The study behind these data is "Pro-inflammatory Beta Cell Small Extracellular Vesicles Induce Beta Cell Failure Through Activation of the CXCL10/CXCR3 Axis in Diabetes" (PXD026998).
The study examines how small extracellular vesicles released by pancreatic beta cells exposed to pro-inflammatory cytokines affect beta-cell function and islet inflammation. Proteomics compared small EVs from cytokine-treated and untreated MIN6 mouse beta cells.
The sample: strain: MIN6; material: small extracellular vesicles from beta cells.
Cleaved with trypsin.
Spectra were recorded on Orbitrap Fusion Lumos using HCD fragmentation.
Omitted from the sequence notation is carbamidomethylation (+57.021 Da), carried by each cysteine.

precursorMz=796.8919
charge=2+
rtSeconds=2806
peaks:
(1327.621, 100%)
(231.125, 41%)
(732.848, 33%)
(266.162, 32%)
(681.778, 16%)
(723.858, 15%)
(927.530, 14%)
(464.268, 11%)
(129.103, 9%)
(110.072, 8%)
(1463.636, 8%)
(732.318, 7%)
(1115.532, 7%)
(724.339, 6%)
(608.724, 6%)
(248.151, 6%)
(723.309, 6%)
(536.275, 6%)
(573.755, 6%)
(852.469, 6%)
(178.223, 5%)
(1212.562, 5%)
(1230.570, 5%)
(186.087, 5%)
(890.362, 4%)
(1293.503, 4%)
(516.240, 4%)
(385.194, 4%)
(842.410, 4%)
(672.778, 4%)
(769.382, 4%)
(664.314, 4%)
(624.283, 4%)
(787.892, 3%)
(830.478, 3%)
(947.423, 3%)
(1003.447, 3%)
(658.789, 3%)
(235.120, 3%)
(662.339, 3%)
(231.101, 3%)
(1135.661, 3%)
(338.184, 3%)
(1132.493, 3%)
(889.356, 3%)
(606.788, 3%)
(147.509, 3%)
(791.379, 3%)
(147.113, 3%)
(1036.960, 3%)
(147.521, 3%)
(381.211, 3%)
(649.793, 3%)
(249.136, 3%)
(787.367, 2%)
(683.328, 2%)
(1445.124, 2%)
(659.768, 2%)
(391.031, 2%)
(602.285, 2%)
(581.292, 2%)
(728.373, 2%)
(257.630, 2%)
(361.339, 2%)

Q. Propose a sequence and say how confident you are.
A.
1) KHPDSSVNFAEFSK, 99%

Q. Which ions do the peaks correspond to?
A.
mz,ion
147.11,y1 +K
381.21,y3 +FS
581.29,y5 +AE
728.37,y6 +F
842.41,y7 +N
1115.53,y10 +SSV
1230.57,y11 +D
1327.62,y12 +P
664.31,y12²⁺
732.85,y13²⁺ +H
266.16,b2 +KH
1212.56,b11
606.79,b11²⁺
129.10,y1-H2O
724.34,y13-NH3²⁺
248.15,b2-H2O
249.14,b2-NH3
787.89,p-H2O²⁺
235.12,internal-HP
110.07,immonium H

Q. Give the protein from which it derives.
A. High mobility group protein B2 (Hmgb2, P30681), residues 30 to 43.

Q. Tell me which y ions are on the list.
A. y1, y3, y5, y6, y7, y10, y11, y12 and y13.